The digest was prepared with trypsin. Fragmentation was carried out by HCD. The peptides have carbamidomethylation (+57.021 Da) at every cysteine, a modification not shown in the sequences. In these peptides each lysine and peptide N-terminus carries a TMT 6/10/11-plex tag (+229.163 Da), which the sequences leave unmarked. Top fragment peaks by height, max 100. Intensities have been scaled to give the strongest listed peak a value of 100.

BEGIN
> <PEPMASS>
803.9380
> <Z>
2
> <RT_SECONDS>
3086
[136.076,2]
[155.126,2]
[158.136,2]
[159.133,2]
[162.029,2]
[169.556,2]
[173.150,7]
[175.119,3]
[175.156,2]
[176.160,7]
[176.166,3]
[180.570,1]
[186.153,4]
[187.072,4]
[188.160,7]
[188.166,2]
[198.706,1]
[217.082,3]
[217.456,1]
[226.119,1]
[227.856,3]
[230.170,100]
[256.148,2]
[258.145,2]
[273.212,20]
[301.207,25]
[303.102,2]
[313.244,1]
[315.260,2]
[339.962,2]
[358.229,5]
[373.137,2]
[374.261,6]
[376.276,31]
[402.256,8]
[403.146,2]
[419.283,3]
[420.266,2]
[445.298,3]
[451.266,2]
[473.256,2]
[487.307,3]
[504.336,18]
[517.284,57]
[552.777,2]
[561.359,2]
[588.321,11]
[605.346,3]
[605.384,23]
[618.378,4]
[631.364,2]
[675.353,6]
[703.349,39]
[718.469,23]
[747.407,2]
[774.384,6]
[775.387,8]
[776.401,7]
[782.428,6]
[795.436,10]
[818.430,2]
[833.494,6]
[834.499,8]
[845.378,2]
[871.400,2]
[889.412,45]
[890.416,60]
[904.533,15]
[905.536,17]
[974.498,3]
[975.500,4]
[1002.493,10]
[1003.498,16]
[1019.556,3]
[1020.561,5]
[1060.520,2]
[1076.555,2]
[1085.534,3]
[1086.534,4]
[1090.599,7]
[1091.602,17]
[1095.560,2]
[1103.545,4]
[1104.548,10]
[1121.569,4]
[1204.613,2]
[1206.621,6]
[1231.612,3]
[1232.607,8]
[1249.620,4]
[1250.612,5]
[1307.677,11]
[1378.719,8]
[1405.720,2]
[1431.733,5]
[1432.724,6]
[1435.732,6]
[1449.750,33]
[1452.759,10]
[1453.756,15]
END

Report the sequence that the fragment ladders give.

The precursor's neutral mass is 1605.861 Da, given m/z 803.9380 and charge 2+.

y ladder, read from the C-terminal end, beginning with water plus a proton (19.018):
y1 376.276: +357.258 = K(+229.16)
y2 504.336: +128.060 = Q
y3 605.384: +101.048 = T
y4 718.469: +113.085 = L/I
y5 833.494: +115.025 = D
y6 904.533: +71.039 = A
y7 1019.556: +115.023 = D
y8 1090.599: +71.043 = A
Beyond the last y ion, up to the whole peptide (MH+): 516.27 = an unresolved gap

b series, read from the N-terminus, starting from a proton (1.007):
b1 301.207: +300.200 = A with the terminal +229.16
b2 402.256: +101.049 = T
b3 517.284: +115.028 = D
b4 588.321: +71.037 = A
b5 703.349: +115.028 = D
b6 774.384: +71.035 = A
b7 889.412: +115.028 = D
b8 1002.493: +113.081 = L/I
b9 1103.545: +101.052 = T
b10 1231.612: +128.067 = Q
Last b -> MH+ - H2O (whole peptide): 357.25 = K(+229.16)

For the matched peptide, ATDADADITQK, the calculated mass is 1605.862 Da. Caveat: nothing in these steps tells L from I.

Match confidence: confident, 99%
What each peak is:
m/z 376.276: y1
m/z 504.336: y2
m/z 605.384: y3
m/z 718.469: y4
m/z 833.494: y5
m/z 904.533: y6
m/z 1019.556: y7
m/z 1090.599: y8
m/z 301.207: b1
m/z 402.256: b2
m/z 517.284: b3
m/z 588.321: b4
m/z 703.349: b5
m/z 774.384: b6
m/z 889.412: b7
m/z 1002.493: b8
m/z 1103.545: b9
m/z 1231.612: b10
m/z 487.307: y2-NH3
m/z 871.400: b7-H2O
m/z 1085.534: b9-H2O
m/z 273.212: a1
m/z 374.261: a2
m/z 675.353: a5
m/z 974.498: a8
m/z 187.072: DA internal
m/z 217.082: TD internal
m/z 373.137: DADA internal
m/z 403.146: TDAD internal
m/z 230.170: cleaved tag